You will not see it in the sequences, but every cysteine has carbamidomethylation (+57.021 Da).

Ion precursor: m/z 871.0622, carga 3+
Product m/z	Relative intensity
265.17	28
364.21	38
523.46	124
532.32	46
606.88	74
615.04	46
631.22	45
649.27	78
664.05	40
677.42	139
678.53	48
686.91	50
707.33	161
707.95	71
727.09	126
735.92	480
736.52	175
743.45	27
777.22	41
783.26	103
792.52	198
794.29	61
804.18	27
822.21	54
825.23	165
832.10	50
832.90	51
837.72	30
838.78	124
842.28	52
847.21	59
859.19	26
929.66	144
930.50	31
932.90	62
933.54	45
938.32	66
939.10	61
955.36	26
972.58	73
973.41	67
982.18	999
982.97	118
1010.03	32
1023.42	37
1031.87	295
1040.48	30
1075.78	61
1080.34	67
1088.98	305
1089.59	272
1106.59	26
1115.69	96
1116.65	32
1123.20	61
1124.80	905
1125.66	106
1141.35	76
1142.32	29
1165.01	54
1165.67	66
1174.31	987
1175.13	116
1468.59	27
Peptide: TYVADVSEYLGSNS(ph)PRDPYLER [probable, 95%]
PTMs: phosphorylation on S14 | Chemical formula: C111H168N29O42P | Theoretical neutral mass: 2610.1639 Da | Share of listed intensity explained: 72% | Bonds covered: 11 of 21 | Neutral mass: 2610.165 Da
Assignments: y(5) at 677.42, y(8)²⁺ at 523.46, y(9)²⁺ at 606.88, y(11)²⁺ at 707.33, y(12)²⁺ at 735.92, y(15)²⁺ at 938.32, y(16)²⁺ at 982.18, y(17)²⁺ at 1031.87, y(18)²⁺ at 1088.98, y(19)²⁺ at 1124.80, y(20)²⁺ at 1174.31, b(2) at 265.17, b(3) at 364.21, b(6) at 649.27, b(10) at 1141.35, y(10)-H3PO4²⁺ at 615.04, y(12)-H3PO4²⁺ at 686.91, y(13)-H3PO4²⁺ at 743.45, y(14)-H3PO4²⁺ at 825.23, y(15)-H2O²⁺ at 929.66, y(16)-H3PO4²⁺ at 932.90, y(19)-H3PO4²⁺ at 1075.78, y(19)-H2O²⁺ at 1115.69, b(5)-H2O at 532.32, b(6)-H2O at 631.22, b(14)-H3PO4 at 1468.59, y(6) or y(13)²⁺ at 792.52, prec-H3PO4³⁺ at 838.78, y(5) isotope at 678.53, b(10) isotope at 1142.32

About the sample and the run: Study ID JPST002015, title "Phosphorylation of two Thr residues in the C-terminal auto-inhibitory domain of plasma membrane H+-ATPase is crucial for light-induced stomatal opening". Sample from Arabidopsis thaliana. Conditions of this sample: material: guard cell protoplasts; extract: phosphopeptides (HAMMOC enrichment). The enzyme used for digestion was trypsin. The peptides were measured on LTQ Orbitrap. Low-resolution MS/MS; allow 0.5 m/z on fragment masses.